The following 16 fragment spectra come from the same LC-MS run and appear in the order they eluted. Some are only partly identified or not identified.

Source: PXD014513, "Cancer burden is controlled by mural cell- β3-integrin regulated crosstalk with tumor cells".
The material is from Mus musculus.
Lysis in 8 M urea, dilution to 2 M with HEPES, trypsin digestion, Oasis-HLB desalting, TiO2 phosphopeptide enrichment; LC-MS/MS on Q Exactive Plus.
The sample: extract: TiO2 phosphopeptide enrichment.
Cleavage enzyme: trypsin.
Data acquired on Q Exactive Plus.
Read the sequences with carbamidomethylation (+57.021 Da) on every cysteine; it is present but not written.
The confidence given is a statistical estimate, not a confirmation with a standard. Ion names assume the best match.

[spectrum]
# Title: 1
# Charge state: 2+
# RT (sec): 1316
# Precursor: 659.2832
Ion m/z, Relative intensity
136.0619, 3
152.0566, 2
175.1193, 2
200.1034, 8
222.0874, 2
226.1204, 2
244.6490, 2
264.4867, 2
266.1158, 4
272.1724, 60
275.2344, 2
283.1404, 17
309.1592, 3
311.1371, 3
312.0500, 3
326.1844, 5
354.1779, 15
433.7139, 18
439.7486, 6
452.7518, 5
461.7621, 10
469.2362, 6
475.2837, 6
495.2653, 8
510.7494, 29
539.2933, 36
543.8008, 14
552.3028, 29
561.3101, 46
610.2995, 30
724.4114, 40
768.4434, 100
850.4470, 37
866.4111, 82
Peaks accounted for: 175.1193 [y1], 272.1724 [y2], 866.4111 [y7], 433.7139 [y7^2], 469.2362 [y8^2], 200.1034 [b2], 768.4434 [y7-H3PO4], 510.7494 [y9-H3PO4^2], 283.1404 [b3-H3PO4], 354.1779 [b4-H3PO4], 610.2995 [parent-H3PO4^2]
First choice: AQT[+79.9663]APTKTS[+79.9663]PR
Match probability: 90%
Modified residues: phosphorylation on T3 and phosphorylation on S9; Bonds covered: 5 of 10

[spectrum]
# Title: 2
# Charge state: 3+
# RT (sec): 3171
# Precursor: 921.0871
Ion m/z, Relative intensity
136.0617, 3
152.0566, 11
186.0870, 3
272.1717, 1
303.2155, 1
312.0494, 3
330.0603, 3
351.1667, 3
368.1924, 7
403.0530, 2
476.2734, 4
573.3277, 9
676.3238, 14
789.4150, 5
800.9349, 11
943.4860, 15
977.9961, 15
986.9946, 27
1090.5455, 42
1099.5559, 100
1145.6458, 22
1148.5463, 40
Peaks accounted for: 676.3238 [y7], 789.4150 [y8], 800.9349 [y16^2], 1148.5463 [y22^2], 186.0870 [b2], 943.4860 [y19-H3PO4^2], 986.9946 [y20-H3PO4^2], 1099.5559 [y22-H3PO4^2], 368.1924 [b4-H3PO4]
First choice: ANVT[+79.9663]PQSS[+79.9663]SELRPTTTAALGSGQEAK
Match probability: 40%
Competing matches: ANVT[+79.9663]PQSSS[+79.9663]ELRPTTTAALGSGQEAK (confidence 35%); ANVT[+79.9663]PQS[+79.9663]SSELRPTTTAALGSGQEAK (confidence 5%); something unlisted (confidence 20%)
These differ only in where the modification sits.

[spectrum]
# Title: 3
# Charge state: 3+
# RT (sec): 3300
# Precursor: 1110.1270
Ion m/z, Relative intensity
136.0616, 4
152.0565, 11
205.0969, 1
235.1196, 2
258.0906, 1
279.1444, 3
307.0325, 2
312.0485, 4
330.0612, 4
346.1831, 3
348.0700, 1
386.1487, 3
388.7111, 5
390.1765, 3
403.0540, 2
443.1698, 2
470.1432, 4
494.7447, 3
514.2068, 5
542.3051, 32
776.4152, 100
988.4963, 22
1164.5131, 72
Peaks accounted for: 346.1831 [y4], 542.3051 [y6], 776.4152 [y8], 388.7111 [y8^2], 988.4963 [y10], 205.0969 [b2], 390.1765 [b4], 1164.5131 [y24-H3PO4^2], 235.1196 [int. PH], 258.0906 [int. PC], 386.1487 [int. QPC], 443.1698 [int. GQPC], 514.2068 [int. QPCQ]
First choice: FGGQPCQGAPGSAPCGQAGDSWS[+79.9663]PDPHPVGGGR
Match probability: 40%
Competing matches: FGGQPCQGAPGSAPCGQAGDS[+79.9663]WSPDPHPVGGGR (confidence 10%); FGGQPCQGAPGS[+79.9663]APCGQAGDSWSPDPHPVGGGR (confidence 5%); something unlisted (confidence 45%)
These differ only in where the modification sits.

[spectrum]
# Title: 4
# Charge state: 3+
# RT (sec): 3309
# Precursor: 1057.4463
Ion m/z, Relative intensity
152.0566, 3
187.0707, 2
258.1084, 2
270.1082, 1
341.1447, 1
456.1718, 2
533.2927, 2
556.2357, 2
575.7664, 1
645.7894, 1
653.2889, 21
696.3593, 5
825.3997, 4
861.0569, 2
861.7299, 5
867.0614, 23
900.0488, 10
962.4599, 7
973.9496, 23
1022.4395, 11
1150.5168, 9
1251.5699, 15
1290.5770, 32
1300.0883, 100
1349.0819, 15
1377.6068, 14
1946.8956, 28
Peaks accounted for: 533.2927 [y5], 696.3593 [y6], 825.3997 [y7], 962.4599 [y8], 1150.5168 [y10], 575.7664 [y10^2], 1349.0819 [y25^2], 187.0707 [b2], 258.1084 [b3], 1290.5770 [y12-H3PO4], 645.7894 [y12-H3PO4^2], 1377.6068 [y13-H3PO4], 1946.8956 [y19-H3PO4], 973.9496 [y19-H3PO4^2], 1251.5699 [y24-H3PO4^2], 1300.0883 [y25-H3PO4^2], 341.1447 [b4-H2O], 456.1718 [b5-H2O], 556.2357 [int. PSQQD], 653.2889 [int. PPSQQD]
First choice: DAATDPPSQQDPQGSSLSAS[+79.9663]GMHEYGSIEK
Match probability: 80%
Competing matches: DAATDPPSQQDPQGSSLS[+79.9663]ASGMHEYGSIEK (confidence 5%); something unlisted (confidence 15%)
These differ only in where the modification sits.

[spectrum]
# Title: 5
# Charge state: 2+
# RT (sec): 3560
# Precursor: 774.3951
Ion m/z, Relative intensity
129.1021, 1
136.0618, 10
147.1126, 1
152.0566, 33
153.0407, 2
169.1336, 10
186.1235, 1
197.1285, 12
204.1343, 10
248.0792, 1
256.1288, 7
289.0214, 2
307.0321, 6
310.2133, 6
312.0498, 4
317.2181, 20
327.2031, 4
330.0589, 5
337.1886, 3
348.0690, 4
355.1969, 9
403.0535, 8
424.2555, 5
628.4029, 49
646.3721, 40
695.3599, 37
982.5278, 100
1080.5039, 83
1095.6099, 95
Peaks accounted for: 147.1126 [y1], 204.1343 [y2], 317.2181 [y3], 628.4029 [y6], 1080.5039 [y10], 695.3599 [y13^2], 256.1288 [b3], 355.1969 [b4], 129.1021 [y1-H2O], 186.1235 [y2-H2O], 982.5278 [y10-H3PO4], 1095.6099 [y11-H3PO4], 646.3721 [y13-H3PO4^2], 337.1886 [b4-H2O], 327.2031 [a4], 169.1336 [int. PV-CO], 197.1285 [int. PV], 310.2133 [int. PVI], 424.2555 [int. PVIN]
First choice: SAPVINNGS[+79.9663]PTILGK
Match probability: 99%
Modified residues: phosphorylation on S9; Bonds covered: 8 of 14

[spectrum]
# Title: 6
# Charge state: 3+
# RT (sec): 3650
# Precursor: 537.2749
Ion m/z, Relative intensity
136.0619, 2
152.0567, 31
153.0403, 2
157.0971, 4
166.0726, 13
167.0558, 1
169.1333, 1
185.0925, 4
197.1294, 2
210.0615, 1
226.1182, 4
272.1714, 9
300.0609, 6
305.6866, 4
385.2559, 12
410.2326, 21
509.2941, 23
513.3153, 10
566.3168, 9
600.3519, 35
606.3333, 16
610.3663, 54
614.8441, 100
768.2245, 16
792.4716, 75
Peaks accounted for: 272.1714 [y2], 385.2559 [y3], 513.3153 [y4], 610.3663 [y5], 305.6866 [y5^2], 197.1294 [b2], 792.4716 [y7-H3PO4], 509.2941 [y9-H3PO4^2], 566.3168 [y11-H3PO4^2], 614.8441 [y12-H3PO4^2], 169.1333 [a2], 157.0971 [int. PS-CO], 185.0925 [int. PS], 226.1182 [int. PQ]
First choice: VPSPGGPQLS[+79.9663]PQLPR
Match probability: 99%
Modified residues: phosphorylation on S10; Bonds covered: 5 of 14

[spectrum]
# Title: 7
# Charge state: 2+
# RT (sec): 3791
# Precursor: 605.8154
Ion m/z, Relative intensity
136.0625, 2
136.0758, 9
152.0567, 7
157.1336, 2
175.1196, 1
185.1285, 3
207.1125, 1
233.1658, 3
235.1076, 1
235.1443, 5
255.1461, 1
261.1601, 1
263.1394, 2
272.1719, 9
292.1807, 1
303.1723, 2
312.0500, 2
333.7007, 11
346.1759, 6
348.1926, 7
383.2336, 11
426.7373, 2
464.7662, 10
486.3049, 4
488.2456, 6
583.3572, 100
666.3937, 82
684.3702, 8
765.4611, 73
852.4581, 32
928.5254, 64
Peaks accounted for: 175.1196 [y1], 272.1719 [y2], 486.3049 [y4], 583.3572 [y5], 292.1807 [y5^2], 185.1285 [b2], 348.1926 [b3], 255.1461 [y2-NH3], 666.3937 [y6-H3PO4], 333.7007 [y6-H3PO4^2], 765.4611 [y7-H3PO4], 383.2336 [y7-H3PO4^2], 928.5254 [y8-H3PO4], 464.7662 [y8-H3PO4^2], 157.1336 [a2], 207.1125 [int. AY-CO], 235.1076 [int. AY], 235.1443 [int. YV-CO], 263.1394 [int. YV], 136.0758 [imm. Y]
First choice: LAYVT[+79.9663]PTIPR
Match probability: 99%
Modified residues: phosphorylation on T5; Bonds covered: 6 of 9

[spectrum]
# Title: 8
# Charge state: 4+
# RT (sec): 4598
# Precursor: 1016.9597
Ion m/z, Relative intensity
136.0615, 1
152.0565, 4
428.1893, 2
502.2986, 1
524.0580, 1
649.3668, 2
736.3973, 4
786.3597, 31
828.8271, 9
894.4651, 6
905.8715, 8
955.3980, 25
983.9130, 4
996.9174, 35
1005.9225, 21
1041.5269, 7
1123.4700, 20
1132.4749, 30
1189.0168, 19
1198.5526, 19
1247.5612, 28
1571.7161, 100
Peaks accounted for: 502.2986 [y4], 649.3668 [y5], 736.3973 [y6], 894.4651 [y8], 1041.5269 [y9], 1571.7161 [y14], 786.3597 [y14^2], 828.8271 [b15^2], 905.8715 [b17^2], 955.3980 [b18^2], 1005.9225 [b19^2], 1247.5612 [b24^2], 428.1893 [b4-H3PO4], 996.9174 [b19-H2O^2], 1132.4749 [b22-H2O^2], 1189.0168 [b23-H2O^2]
First choice: SRDS[+79.9663]PTGSSGSFHLCPGVTPSSIVPGESCFSASFVQQK
Match probability: 55%
Competing matches: SRDSPTGSSGS[+79.9663]FHLCPGVTPSSIVPGESCFSASFVQQK (confidence 5%); SRDSPTGSS[+79.9663]GSFHLCPGVTPSSIVPGESCFSASFVQQK (confidence 5%); SRDSPTGS[+79.9663]SGSFHLCPGVTPSSIVPGESCFSASFVQQK (confidence 5%); something unlisted (confidence 30%)
These differ only in where the modification sits.

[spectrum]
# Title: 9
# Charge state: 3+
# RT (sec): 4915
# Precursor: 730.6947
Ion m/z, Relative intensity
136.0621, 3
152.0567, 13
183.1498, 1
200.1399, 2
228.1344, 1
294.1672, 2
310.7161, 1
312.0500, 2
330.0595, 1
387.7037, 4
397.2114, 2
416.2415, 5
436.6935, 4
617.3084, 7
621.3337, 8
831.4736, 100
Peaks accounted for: 621.3337 [y5], 831.4736 [y7], 416.2415 [y7^2], 294.1672 [b2], 436.6935 [b7^2], 387.7037 [b7-H3PO4^2], 200.1399 [int. LN-CO], 228.1344 [int. LN], 397.2114 [int. PIAD]
First choice: HRPS[+79.9663]SLNLDSATPIADLFR
Match probability: 30%
Competing matches: HRPSS[+79.9663]LNLDSATPIADLFR (confidence 30%); something unlisted (confidence 40%)
These differ only in where the modification sits.

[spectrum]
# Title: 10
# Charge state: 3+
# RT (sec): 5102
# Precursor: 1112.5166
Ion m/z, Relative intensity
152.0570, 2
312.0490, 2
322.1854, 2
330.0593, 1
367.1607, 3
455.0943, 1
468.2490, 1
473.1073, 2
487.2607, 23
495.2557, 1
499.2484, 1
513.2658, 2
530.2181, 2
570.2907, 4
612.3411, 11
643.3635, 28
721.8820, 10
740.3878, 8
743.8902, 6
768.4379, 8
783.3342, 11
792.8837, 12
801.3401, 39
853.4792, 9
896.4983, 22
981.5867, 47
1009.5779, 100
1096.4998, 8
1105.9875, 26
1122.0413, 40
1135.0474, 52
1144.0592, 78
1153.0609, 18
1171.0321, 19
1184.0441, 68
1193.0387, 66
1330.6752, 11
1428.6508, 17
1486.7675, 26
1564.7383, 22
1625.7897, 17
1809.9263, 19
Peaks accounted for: 487.2607 [y5], 1428.6508 [y14], 612.3411 [b6], 768.4379 [b8], 896.4983 [b9], 1009.5779 [b10], 570.2907 [y6-H3PO4], 1330.6752 [y14-H3PO4], 1809.9263 [b18-H3PO4], 981.5867 [a10], 367.1607 [int. PPGD]
First choice: RVALGDGVQLPPGDYSTT[+79.9663]PGGTLFSTT[+79.9663]PGGTR
Match probability: 15%
Competing matches: RVALGDGVQLPPGDYS[+79.9663]TTPGGTLFSTT[+79.9663]PGGTR (confidence 15%); RVALGDGVQLPPGDYSTT[+79.9663]PGGTLFS[+79.9663]TTPGGTR (confidence 5%); something unlisted (confidence 65%)
These differ only in where the modification sits.

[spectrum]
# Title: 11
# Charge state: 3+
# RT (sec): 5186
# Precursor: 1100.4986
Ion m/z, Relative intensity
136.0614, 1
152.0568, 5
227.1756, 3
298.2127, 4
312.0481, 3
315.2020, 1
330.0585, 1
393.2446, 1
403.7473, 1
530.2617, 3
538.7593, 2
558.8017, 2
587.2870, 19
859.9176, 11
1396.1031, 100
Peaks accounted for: 393.2446 [y6^2], 558.8017 [y9^2], 859.9176 [y14^2], 227.1756 [b2], 298.2127 [b3], 1396.1031 [y24-H3PO4^2]
First choice: LLALSNES[+79.9663]DSEENVCEAELDTDLFPRPR
Match probability: 25%
Competing matches: LLALSNESDS[+79.9663]EENVCEAELDTDLFPRPR (confidence 20%); LLALS[+79.9663]NESDSEENVCEAELDTDLFPRPR (confidence 15%); something unlisted (confidence 40%)
These differ only in where the modification sits.

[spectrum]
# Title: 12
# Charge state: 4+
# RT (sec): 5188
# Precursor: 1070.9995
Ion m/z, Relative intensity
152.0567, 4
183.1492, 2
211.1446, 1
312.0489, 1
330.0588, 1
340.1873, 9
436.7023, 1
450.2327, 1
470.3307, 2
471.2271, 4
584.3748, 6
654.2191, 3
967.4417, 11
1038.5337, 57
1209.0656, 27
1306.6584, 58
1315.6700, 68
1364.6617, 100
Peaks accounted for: 470.3307 [y4], 584.3748 [y5], 1038.5337 [y19^2], 1209.0656 [y22^2], 1364.6617 [y25^2], 654.2191 [b6], 1315.6700 [y25-H3PO4^2], 183.1492 [int. PI-CO], 211.1446 [int. PI], 340.1873 [int. PIE], 471.2271 [int. PIEM]
First choice: SSS[+79.9663]PTNSLTQPIEMPTLSSS[+79.9663]PTEERPTVGPGQQDNPLLK
Match probability: 25%
Competing matches: SSS[+79.9663]PTNSLTQPIEMPTLS[+79.9663]SSPTEERPTVGPGQQDNPLLK (confidence 5%); SS[+79.9663]SPTNSLTQPIEMPTLSSS[+79.9663]PTEERPTVGPGQQDNPLLK (confidence 5%); something unlisted (confidence 65%)
These differ only in where the modification sits.

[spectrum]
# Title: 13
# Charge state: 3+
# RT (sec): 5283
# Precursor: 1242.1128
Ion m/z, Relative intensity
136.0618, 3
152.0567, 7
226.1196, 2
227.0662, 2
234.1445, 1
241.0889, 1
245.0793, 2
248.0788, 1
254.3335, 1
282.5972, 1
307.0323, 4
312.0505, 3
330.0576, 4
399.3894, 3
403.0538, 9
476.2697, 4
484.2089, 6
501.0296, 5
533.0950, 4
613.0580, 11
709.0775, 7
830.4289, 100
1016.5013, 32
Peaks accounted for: 234.1445 [y2], 476.2697 [y4], 830.4289 [y7], 1016.5013 [y9], 226.1196 [int. PQ]
First choice: EYEEDDDDEYDS[+79.9663]EMDDFIEDEGEPQEEISK
Match probability: 25%
Competing matches: EY[+79.9663]EEDDDDEYDSEMDDFIEDEGEPQEEISK (confidence 20%); EYEEDDDDEY[+79.9663]DSEMDDFIEDEGEPQEEISK (confidence 15%); something unlisted (confidence 40%)
These differ only in where the modification sits.

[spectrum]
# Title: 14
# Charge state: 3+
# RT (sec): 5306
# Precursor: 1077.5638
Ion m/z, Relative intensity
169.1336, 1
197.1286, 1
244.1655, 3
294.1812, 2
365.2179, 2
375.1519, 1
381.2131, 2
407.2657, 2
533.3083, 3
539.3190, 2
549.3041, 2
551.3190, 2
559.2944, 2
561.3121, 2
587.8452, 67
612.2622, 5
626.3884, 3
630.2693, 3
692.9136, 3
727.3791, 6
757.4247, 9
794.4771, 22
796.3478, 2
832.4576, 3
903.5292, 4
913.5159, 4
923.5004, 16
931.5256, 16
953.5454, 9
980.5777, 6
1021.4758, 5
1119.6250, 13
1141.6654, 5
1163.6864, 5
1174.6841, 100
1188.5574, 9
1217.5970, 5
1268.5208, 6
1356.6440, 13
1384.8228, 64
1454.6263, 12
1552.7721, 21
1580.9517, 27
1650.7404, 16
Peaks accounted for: 244.1655 [y2], 626.3884 [y6], 794.4771 [y8], 980.5777 [y10], 539.3190 [y11^2], 1174.6841 [y12], 587.8452 [y12^2], 1384.8228 [y14], 692.9136 [y14^2], 1580.9517 [y16], 375.1519 [b4], 630.2693 [b7], 1454.6263 [b15], 1650.7404 [b17], 612.2622 [b7-H2O], 796.3478 [b9-H3PO4], 1188.5574 [b13-H3PO4], 1268.5208 [b13-H2O], 1356.6440 [b15-H3PO4], 1552.7721 [b17-H3PO4], 169.1336 [int. PV-CO], 197.1286 [int. PV], 294.1812 [int. PVP], 365.2179 [int. PAPV], 381.2131 [int. PPSV], 407.2657 [int. PVPL], 549.3041 [int. PPSVPA], 551.3190 [int. PAPVSV]
First choice: SADTPSAPS[+79.9663]PPPTPAPVPVPLPPSVPAPVSVPK
Match probability: 75%
Competing matches: SADTPSAPSPPPT[+79.9663]PAPVPVPLPPSVPAPVSVPK (confidence 15%); something unlisted (confidence 10%)
These differ only in where the modification sits.

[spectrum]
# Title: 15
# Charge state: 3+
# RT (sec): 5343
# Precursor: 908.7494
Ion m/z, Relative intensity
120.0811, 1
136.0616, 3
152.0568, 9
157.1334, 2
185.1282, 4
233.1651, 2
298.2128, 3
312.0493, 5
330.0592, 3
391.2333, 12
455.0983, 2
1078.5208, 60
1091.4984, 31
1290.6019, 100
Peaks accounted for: 391.2333 [y3], 1078.5208 [y9], 1290.6019 [y11], 185.1282 [b2], 298.2128 [b3], 1091.4984 [y19-H3PO4^2], 157.1334 [a2], 120.0811 [imm. F]
First choice: ALLFS[+79.9663]NNSQELHPDPFQAEDPFK
Match probability: 45%
Competing matches: ALLFSNNS[+79.9663]QELHPDPFQAEDPFK (confidence 45%)
These differ only in where the modification sits.

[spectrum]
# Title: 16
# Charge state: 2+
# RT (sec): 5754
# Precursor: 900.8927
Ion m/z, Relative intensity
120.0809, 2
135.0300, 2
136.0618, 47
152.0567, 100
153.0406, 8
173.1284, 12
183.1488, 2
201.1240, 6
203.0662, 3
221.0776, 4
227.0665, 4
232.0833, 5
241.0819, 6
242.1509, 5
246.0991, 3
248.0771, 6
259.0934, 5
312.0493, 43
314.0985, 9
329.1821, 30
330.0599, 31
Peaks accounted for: 221.0776 [y2], 201.1240 [b2], 329.1821 [b3], 203.0662 [y2-H2O], 173.1284 [a2]
First choice: TVQLTDLGVS[+79.9663]DLEEDS
Match probability: 40%
Competing matches: TVQLT[+79.9663]DLGVSDLEEDS (confidence 10%); TVQLTDLGVSDLEEDS[+79.9663] (confidence 10%); something unlisted (confidence 40%)
These differ only in where the modification sits.